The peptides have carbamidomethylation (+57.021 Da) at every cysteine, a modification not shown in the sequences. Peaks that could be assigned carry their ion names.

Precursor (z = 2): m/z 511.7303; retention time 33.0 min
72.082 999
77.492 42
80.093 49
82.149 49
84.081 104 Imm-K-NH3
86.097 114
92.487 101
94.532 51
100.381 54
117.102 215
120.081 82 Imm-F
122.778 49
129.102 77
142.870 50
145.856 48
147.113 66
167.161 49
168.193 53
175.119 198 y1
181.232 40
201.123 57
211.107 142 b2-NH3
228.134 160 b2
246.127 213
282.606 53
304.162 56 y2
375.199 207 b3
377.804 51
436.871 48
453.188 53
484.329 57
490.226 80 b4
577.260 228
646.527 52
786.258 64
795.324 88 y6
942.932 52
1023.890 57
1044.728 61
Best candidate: [Acetyl]-GKFDDNER (0.98)
Modifications: acetylation on the N-terminus
Molecular formula: C42H63N13O17
Calculated monoisotopic mass: 1021.4465 Da
Precursor error: -0.4 ppm
Intensity explained: 26%
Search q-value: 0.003
Organism: Sparus aurata
Precursor neutral mass: 1021.446 Da

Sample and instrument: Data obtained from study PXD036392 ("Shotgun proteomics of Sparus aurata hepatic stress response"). Sample source (organism): Sparus aurata. Recorded for this sample: material: liver; trial: overcrowding; time: 54 days. Peptides were generated by digestion with trypsin. The instrument in this experiment was Q Exactive.